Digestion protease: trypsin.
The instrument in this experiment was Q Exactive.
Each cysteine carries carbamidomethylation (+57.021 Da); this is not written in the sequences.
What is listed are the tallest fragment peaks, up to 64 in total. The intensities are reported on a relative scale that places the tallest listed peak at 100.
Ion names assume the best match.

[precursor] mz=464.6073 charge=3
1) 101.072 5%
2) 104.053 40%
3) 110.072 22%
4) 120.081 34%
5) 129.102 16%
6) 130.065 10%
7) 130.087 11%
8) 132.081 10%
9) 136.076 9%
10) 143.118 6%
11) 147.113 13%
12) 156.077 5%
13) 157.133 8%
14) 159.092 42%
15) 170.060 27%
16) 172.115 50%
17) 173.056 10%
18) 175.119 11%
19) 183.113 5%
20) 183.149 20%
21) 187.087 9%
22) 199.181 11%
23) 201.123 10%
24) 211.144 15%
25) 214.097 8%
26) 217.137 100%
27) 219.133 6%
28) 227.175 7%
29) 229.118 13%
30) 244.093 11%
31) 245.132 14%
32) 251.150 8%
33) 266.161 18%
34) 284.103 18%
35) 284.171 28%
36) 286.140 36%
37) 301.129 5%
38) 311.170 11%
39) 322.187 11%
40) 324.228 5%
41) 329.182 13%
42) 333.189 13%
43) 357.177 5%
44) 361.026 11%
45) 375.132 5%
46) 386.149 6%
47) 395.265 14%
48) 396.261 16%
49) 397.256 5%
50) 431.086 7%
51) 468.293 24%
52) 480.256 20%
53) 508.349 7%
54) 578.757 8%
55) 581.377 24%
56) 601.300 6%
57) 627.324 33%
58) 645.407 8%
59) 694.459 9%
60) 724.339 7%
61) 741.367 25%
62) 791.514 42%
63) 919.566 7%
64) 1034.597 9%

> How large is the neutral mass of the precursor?
From (m/z − 1.00728) × 3 we get 1390.800 Da.

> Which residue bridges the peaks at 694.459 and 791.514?
gap=97.055; residue=proline (P); residue mass=97.053

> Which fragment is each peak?
147.11 y1 +K
284.17 y2 +H
397.26 y3 +I
468.29 y4 +A
581.38 y5 +I
694.46 y6 +L
791.51 y7 +P
396.26 y7^2
919.57 y9 +GA
1034.60 y10 +D
245.13 b2 +MI
601.30 b6
129.10 y1-H2O
130.09 y1-NH3
266.16 y2-H2O
217.14 a2
244.09 internal-DGA
286.14 internal-LDG
322.19 internal-AIH
324.23 internal-PLI
357.18 internal-LDGA
395.27 internal-APLI
508.35 internal-PLIAI
645.41 internal-PLIAIH
104.05 immonium M
110.07 immonium H

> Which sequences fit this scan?
MILDGAPLIAIHK
Confidence in the match: 99%
Looks chimeric with: WNFFGTR, charge 2, m/z 464.23; its peaks: y1 175.12, b2 301.13, y3 333.19, y4 480.26, y5 627.32, y6 741.37